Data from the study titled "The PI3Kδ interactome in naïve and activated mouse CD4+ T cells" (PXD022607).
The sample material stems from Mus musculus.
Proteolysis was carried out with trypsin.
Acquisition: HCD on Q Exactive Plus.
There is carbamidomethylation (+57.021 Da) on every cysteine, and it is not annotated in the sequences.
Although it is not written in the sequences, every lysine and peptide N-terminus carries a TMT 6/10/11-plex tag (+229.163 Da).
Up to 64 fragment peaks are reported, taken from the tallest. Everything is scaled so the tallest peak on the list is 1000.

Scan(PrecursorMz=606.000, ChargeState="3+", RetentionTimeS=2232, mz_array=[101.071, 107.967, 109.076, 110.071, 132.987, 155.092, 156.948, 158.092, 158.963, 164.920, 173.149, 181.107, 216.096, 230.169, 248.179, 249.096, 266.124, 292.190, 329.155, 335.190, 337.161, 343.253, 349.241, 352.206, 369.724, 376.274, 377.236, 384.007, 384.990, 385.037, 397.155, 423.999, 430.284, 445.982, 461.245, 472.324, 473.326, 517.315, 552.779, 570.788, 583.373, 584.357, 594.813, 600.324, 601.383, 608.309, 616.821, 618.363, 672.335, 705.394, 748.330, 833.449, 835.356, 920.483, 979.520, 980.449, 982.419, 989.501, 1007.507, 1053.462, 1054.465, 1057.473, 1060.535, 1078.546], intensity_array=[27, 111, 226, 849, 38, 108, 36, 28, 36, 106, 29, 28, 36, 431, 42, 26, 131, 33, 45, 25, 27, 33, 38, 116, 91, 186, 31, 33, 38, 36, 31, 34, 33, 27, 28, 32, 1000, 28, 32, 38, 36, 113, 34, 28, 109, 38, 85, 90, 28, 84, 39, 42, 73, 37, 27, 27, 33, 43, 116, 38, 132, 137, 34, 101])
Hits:
1. LSSTSQSSAHQPK | 0.99
Modifications: only the fixed ones
Calculated monoisotopic mass: 1814.9892 Da
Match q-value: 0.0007
Protein match: Caspase recruitment domain family, member 6 (Card6, E9PWH2)
Location: 928-940
Taxon: Mus musculus
Observed mass: 1814.978 Da
Residues whose order the peaks leave open: none
Fragment ions:
473.326	y2+
110.071	H immonium
230.169	intact tag
376.274	y1+
266.124	internal-HQ
1007.507	b8+
584.357	y3-NH3+
601.383	y3+
1078.546	b9+
369.724	y4++
618.363	b4+
705.394	b5+
989.501	b8-H2O+
833.449	b6+
608.309	b10++
920.483	b7+
216.096	internal-SQ
583.373	y3-H2O+
1060.535	b9-H2O+
343.253	b1+
430.284	b2+
600.324	precursor-NH3+++
517.315	b3+
672.335	b11++
979.520	a8+
101.071	Q immonium
337.161	internal-AHQ